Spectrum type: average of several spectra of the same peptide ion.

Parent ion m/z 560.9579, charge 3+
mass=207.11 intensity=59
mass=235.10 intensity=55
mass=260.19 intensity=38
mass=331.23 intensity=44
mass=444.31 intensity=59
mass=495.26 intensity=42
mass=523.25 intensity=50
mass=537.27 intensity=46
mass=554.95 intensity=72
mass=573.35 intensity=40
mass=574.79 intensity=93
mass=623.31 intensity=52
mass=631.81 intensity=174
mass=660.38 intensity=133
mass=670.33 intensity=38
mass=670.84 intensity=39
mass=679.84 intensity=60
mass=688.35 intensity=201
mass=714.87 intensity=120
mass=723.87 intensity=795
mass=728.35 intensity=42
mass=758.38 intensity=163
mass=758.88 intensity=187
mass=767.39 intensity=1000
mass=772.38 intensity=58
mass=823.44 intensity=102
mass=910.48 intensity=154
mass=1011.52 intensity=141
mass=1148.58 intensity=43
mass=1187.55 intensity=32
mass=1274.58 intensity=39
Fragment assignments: y_2 +LK = 260.19; y_3 +A = 331.23; y_4 +L = 444.31; y_5 +E = 573.35; y_6 +S = 660.38; y_7 +Y = 823.44; y_8 +S = 910.48; y_9 +T = 1011.52; y_10 +H = 1148.58; y_10^2 = 574.79; y_11^2 +N = 631.81; y_12^2 +L = 688.35; y_13^2 +A = 723.87; y_14^2 +S = 767.39; b_2 +FS = 235.10; y_11-17^2 = 623.31; y_12-17^2 = 679.84; y_13-18^2 = 714.87; y_14-18^2 = 758.38; a_2 = 207.11; p-18^3 = 554.95; y_14-18^2 M+1 = 758.88
Call: FSALNHTSYSELALK (99%)
Modified residues: none
Monoisotopic mass: 1679.8519 Da
Bond coverage: 13 of 14
Residues the ladder does not order: L14-K15

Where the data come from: The sample was sourced from Zea mays. Fragmented using CID.